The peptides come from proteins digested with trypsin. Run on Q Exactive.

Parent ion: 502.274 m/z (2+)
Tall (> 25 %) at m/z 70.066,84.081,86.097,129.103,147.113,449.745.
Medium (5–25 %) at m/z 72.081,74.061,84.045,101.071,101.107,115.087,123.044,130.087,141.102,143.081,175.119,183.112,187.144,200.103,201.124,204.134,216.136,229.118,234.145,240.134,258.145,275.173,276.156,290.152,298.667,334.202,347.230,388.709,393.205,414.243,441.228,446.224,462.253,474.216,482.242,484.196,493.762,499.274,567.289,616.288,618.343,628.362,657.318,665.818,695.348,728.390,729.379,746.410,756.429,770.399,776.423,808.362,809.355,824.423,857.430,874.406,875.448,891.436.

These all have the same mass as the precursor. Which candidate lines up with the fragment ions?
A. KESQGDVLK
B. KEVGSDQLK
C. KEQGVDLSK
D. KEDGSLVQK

Choose C, KEQGVDLSK.

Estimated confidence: firm
Annotation:
* 72.081 = imm V
* 84.045 = imm E-18
* 84.081 = imm K-17
* 86.097 = imm L/I
* 101.071 = imm Q
* 101.107 = a1
* 129.103 = y1-18
* 130.087 = y1-17
* 147.113 = y1
* 216.136 = y2-18
* 234.145 = y2
* 240.134 = b2-18
* 258.145 = b2
* 347.230 = y3
* 462.253 = y4
* 493.762 = precursor-17^2
* 618.343 = y6
* 657.318 = b6
* 728.390 = y7-18
* 729.379 = y7-17
* 746.410 = y7
* 770.399 = b7
* 857.430 = b8
* 875.448 = y8